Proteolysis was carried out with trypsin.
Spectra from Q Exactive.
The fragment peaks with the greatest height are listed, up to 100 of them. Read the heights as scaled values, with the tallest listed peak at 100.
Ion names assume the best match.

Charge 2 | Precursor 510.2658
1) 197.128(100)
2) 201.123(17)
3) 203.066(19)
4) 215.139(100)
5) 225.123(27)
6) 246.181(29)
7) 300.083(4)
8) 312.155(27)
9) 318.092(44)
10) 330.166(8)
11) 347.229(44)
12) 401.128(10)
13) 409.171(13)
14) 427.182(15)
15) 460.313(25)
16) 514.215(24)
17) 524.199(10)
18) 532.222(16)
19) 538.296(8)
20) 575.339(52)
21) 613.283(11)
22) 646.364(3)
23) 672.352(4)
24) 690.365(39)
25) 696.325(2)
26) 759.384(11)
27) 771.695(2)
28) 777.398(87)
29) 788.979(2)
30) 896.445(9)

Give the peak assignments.
201.123 is internal LS; 203.066 is internal SD; 215.139 is a(2); 225.123 is b(2)-H2O; 246.181 is y(2); 300.083 is internal SDD-H2O; 312.155 is b(3)-H2O; 318.092 is internal SDD; 330.166 is b(3); 347.229 is y(3); 427.182 is b(4)-H2O; 460.313 is y(4); 575.339 is y(5); 672.352 is y(6)-H2O; 690.365 is y(6); 759.384 is y(7)-H2O; 777.398 is y(7)

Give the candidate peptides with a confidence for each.
1. ELSDDLTVK | 99%

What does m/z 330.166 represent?
Peak at m/z 330.166, assigned b(3): the first 3 residues (ELS), charge 1+.

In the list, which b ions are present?
b3.